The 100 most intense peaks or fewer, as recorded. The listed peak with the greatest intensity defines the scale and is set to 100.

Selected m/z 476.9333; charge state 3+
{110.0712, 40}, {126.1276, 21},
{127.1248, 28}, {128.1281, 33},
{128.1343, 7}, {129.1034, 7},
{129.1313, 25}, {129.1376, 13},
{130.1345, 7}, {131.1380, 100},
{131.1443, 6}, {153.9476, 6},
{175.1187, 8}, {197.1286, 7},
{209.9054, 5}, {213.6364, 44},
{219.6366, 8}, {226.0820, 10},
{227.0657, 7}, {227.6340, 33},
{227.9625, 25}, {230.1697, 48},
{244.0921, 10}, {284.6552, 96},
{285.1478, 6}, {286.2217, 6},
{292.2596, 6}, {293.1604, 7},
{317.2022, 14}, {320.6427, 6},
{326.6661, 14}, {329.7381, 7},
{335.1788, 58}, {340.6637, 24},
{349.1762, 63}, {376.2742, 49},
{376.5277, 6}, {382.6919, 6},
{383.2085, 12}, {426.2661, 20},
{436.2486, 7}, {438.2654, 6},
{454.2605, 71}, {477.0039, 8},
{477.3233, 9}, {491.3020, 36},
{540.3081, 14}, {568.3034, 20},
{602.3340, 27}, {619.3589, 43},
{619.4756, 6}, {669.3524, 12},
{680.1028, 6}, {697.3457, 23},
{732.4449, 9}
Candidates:
* [+229.1629]-SHNEIQDK[+229.1629] [99%]
Mods: a TMT 6/10/11-plex tag on the N-terminus and a TMT 6/10/11-plex tag on K8
Molecular formula: C55[13C]8H103N15[15N]2O20
Mass error: +0.4 ppm
Matched intensity: 76%
Assignments:
  131.14 tag reporter
  284.66 b3^2
  454.26 b2
  349.18 b4^2
  376.27 y1
  230.17 whole tag
  619.36 y3
  110.07 H immonium
  491.30 y2
  227.63 b2^2
  128.13 tag reporter
  127.12 tag reporter
  602.33 y3-17
  129.13 tag reporter
  340.66 b4-17^2
  697.35 b4
  126.13 tag reporter
  568.30 b3
  426.27 a2
  540.31 a3
  317.20 b1
  129.14 tag reporter
  669.35 a4
  244.09 int NE
  226.08 int NE-18
  732.44 y4
  128.13 tag reporter
  130.13 tag reporter
  436.25 b2-18
  131.14 tag reporter

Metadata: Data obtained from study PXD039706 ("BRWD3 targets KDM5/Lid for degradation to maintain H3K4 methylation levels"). Species sampled: Drosophila melanogaster. Experimental condition: material: embryos; time: 18-24 h after egg laying; extract: anti-HA immunoprecipitation; mixed conditions: BRWD3-HA IP and Oregon-R control IP, 3 replicates each. Cleaved with trypsin. Setup: Orbitrap Fusion, HCD.